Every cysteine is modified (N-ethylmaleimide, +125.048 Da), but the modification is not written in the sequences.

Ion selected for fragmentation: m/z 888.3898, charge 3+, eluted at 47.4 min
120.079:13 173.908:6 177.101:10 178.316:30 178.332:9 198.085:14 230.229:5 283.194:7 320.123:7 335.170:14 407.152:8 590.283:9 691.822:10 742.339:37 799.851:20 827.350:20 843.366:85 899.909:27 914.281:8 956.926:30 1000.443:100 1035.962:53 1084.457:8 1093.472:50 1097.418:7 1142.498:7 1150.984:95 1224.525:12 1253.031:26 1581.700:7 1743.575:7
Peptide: ASGFDDASNISDTGNRLDSSYGGGSGR [secure, 99%]
Modifications: none | Calculated monoisotopic mass: 2662.1491 Da | Matched intensity: 80% | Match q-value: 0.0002 | Protein: Uncharacterized protein (FGENESH: predicted gene_1.258, A0A0K3C6X4) | Species: Rhodotorula toruloides | Observed mass: 2662.148 Da | Order not shown by the fragments: A1-S2, T13-D18, S19-R27
Peak assignments:
120.079 13 imm(F)
173.908 6 unassigned
177.101 10 unassigned
178.316 30 unassigned
178.332 9 unassigned
198.085 14 b3-H2O
230.229 5 unassigned
283.194 7 unassigned
320.123 7 unassigned
335.170 14 unassigned
407.152 8 internal-SGFD
590.283 9 unassigned
691.822 10 unassigned
742.339 37 y15(2+)
799.851 20 y16(2+)
827.350 20 y9
843.366 85 y17(2+)
899.909 27 y18(2+)
914.281 8 unassigned
956.926 30 y19(2+)
1000.443 100 y20(2+)
1035.962 53 y21(2+)
1084.457 8 unassigned
1093.472 50 y22(2+)
1097.418 7 unassigned
1142.498 7 unassigned
1150.984 95 y23(2+)
1224.525 12 y24(2+)
1253.031 26 y25(2+)
1581.700 7 unassigned
1743.575 7 unassigned

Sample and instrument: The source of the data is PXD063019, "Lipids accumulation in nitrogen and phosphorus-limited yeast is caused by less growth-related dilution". The study covers Yarrowia lipolytica and Rhodotorula toruloides. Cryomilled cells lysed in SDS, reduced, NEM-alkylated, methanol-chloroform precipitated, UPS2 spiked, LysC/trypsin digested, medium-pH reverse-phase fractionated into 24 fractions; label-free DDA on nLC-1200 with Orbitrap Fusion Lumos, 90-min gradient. Recorded for this sample: strain: IFO0880; material: cells; method: label-free data-dependent acquisition, Orbitrap Fusion Lumos. The sample was digested using trypsin. Fragmentation = HCD.